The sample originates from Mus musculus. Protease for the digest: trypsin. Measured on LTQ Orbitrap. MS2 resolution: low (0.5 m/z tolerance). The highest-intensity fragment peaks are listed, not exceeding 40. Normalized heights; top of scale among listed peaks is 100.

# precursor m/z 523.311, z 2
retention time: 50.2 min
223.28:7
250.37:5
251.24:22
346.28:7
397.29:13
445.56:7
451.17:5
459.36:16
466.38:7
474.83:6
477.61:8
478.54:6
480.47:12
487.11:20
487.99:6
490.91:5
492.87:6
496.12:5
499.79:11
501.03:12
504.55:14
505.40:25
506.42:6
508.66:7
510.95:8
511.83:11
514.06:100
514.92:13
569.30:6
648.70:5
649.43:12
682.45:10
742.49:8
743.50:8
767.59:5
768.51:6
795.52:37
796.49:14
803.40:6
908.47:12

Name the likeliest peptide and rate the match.
* HLLLGDFPK[Label:13C(6)] (very high)

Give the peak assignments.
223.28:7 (a(2))
250.37:5 (y(2))
251.24:22 (b(2))
346.28:7 (b(3)-H2O)
397.29:13 (y(3))
445.56:7 (?)
451.17:5 (?)
459.36:16 (b(4)-H2O)
466.38:7 (?)
474.83:6 (?)
477.61:8 (?)
478.54:6 (?)
480.47:12 (?)
487.11:20 (?)
487.99:6 (?)
490.91:5 (?)
492.87:6 (?)
496.12:5 (?)
499.79:11 (?)
501.03:12 (?)
504.55:14 (?)
505.40:25 (?)
506.42:6 (?)
508.66:7 (?)
510.95:8 (?)
511.83:11 (?)
514.06:100 (precursor-H2O 2+)
514.92:13 (?)
569.30:6 (y(5))
648.70:5 (?)
649.43:12 (b(6))
682.45:10 (y(6))
742.49:8 (?)
743.50:8 (?)
767.59:5 (?)
768.51:6 (a(7))
795.52:37 (y(7))
796.49:14 (b(7))
803.40:6 (?)
908.47:12 (y(8))